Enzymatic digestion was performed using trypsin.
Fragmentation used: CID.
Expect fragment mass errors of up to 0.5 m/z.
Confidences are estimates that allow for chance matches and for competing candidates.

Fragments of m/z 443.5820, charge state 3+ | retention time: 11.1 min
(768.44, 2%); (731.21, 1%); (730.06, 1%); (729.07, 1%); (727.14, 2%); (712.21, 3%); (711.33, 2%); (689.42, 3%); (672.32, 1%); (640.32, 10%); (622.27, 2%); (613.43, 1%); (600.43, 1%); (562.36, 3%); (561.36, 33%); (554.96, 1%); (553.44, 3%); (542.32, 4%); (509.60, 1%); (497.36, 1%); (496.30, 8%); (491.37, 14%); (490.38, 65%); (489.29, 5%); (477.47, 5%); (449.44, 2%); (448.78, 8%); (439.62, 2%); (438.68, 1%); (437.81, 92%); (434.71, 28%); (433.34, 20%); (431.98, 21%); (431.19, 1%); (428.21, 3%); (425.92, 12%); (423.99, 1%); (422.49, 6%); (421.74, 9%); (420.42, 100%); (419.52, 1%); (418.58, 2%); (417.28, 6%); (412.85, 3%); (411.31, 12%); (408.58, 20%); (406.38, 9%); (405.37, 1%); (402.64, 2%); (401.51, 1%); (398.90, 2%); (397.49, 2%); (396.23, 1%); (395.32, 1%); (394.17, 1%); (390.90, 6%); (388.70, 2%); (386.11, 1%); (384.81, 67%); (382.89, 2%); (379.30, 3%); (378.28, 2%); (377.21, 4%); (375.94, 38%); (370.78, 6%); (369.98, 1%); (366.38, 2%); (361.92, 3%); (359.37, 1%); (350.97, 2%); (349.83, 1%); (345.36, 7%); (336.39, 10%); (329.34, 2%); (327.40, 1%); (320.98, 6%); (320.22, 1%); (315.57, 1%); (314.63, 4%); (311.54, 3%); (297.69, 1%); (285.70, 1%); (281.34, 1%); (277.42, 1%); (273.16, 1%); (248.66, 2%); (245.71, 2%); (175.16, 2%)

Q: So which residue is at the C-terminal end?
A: Lysine, K.

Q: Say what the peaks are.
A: y2 +GK[TMT6plex] (433.34), y3 +G (490.38), y4 +A (561.36), y5 +Q (689.42), y5++ (345.36), y7++ +GS (417.28), b2 +[TMT6plex]-EH (496.30), b3 +G (553.44), b4 +S (640.32), b5++ +Q (384.81), b6++ +A (420.42), b7++ +G (448.78), b5-H2O++ (375.94), b6-H2O++ (411.31), precursor-H2O+++ (437.81), y3 isotope (491.37), b2 isotope (497.36), y4 isotope (562.36)

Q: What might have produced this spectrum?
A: [TMT6plex]-EHGSQAGGK[TMT6plex] - almost certain

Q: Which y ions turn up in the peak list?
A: y2, y3, y4, y5 and y7.

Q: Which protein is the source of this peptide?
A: Clustered mitochondria protein homolog (Cluh, A0A0R4J140), residues 19 to 27.

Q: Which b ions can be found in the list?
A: b2, b3, b4, b5, b6 and b7.